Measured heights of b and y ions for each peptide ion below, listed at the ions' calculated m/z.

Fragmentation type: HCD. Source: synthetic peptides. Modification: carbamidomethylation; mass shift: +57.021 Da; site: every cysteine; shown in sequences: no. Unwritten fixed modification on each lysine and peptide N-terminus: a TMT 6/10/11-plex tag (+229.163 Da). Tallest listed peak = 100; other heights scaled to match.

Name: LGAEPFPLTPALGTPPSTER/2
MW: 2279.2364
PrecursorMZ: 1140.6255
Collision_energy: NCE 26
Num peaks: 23
175.119 12 y1
304.162 2 y2
343.254 15 b1
400.276 6 b2
471.313 16 b3
563.299 2 y11^2+
589.294 1 y5
600.355 100 b4
686.347 33 y6
697.408 4 b5
718.891 2 y14^2+
787.394 3 y7
840.951 3 y16^2+
844.477 34 b6
957.500 2 y9
969.502 2 y19^2+
1054.613 9 b8
1125.590 28 y11
1155.661 20 b9
1226.638 8 y12
1436.774 15 y14
1594.904 7 b14
1680.896 16 y16

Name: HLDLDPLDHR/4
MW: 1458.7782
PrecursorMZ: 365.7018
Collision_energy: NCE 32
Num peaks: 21
156.593 7 y2^2+
175.119 28 y1
184.118 9 b1^2+
214.106 2 y3^2+
240.660 2 b2^2+
270.648 1 y4^2+
298.174 78 b3^2+
312.178 100 y2
319.174 15 y5^2+
354.716 13 b4^2+
367.229 48 b1
376.688 1 y6^2+
412.229 73 b5^2+
427.205 26 y3
480.313 10 b2
540.289 11 y4
595.340 40 b3
637.342 14 y5
708.424 5 b4
752.369 2 y6
823.451 28 b5

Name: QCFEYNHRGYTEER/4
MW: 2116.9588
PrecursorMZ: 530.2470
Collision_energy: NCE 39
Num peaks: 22
120.081 100 immonium F
175.119 34 y1
304.162 43 y2
349.837 3 y8^3+
358.229 58 b1
387.851 1 y9^3+
433.204 5 y3
442.206 3 y10^3+
455.723 6 y7^2+
518.259 80 b2
524.252 20 y8^2+
534.252 8 y4
581.273 32 y9^2+
662.805 50 y10^2+
665.328 18 b3
697.315 3 y5
727.326 22 y11^2+
754.337 13 y6
792.864 1 b10^2+
794.370 12 b4
800.861 5 y12^2+
957.434 1 b5

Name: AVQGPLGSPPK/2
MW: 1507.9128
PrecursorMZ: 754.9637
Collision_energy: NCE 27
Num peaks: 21
301.207 21 b1
376.276 12 y1
400.276 41 b2
473.328 9 y2
491.300 3 y8^2+
528.334 46 b3
555.329 4 y9^2+
570.381 100 y3
585.356 27 b4
604.864 6 y10^2+
657.413 14 y4
682.409 2 b5
714.435 21 y5
795.493 15 b6
827.519 2 y6
852.514 14 b7
924.572 18 y7
939.546 63 b8
981.593 30 y8
1109.652 18 y9
1208.720 8 y10

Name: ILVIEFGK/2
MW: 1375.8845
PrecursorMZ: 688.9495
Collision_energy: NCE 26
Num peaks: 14
343.254 91 b1
376.276 12 y1
433.297 42 y2
456.338 72 b2
555.407 100 b3
580.366 63 y3
668.491 60 b4
709.408 72 y4
797.533 51 b5
822.492 89 y5
921.561 54 y6
944.602 20 b6
1001.623 6 b7
1034.645 72 y7

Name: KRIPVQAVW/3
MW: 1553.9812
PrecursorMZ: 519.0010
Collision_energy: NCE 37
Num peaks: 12
205.097 20 y1
304.166 3 y2
372.268 2 b2^2+
428.810 3 b3^2+
477.337 2 b4^2+
526.871 18 b5^2+
590.900 100 b6^2+
626.419 67 b7^2+
675.953 10 b8^2+
1052.734 2 b5
1180.793 1 b6
1251.830 2 b7

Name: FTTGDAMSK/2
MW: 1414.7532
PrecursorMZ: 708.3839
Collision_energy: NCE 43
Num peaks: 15
376.276 44 y1
377.239 75 b1
463.308 47 y2
478.286 35 b2
579.334 18 b3
594.348 32 y3
636.355 9 b4
665.385 72 y4
751.382 100 b5
780.412 13 y5
822.419 37 b6
837.434 24 y6
938.481 17 y7
953.460 14 b7
1039.529 20 y8

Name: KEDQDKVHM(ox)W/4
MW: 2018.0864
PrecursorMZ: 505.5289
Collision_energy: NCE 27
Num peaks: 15
205.097 3 y1
352.133 17 y2
358.739 1 b2^2+
416.252 13 b3^2+
473.263 3 y5^2+
477.952 13 b6^3+
489.191 9 y3
510.975 64 b7^3+
537.795 9 b5^2+
556.661 100 b8^3+
588.260 2 y4
594.805 4 y7^2+
605.673 12 b9^3+
716.424 1 b6^2+
765.958 2 b7^2+

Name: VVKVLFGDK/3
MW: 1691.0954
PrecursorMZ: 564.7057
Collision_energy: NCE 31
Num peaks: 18
329.239 21 b1
348.200 2 y4^2+
376.276 41 y1
393.286 20 b3^2+
428.307 3 b2
442.820 33 b4^2+
491.303 4 y2
499.362 100 b5^2+
548.324 18 y3
572.897 19 b6^2+
601.407 4 b7^2+
632.905 7 y7^2+
658.921 27 b8^2+
682.439 16 y8^2+
695.393 23 y4
808.477 10 y5
907.545 4 y6
997.717 1 b5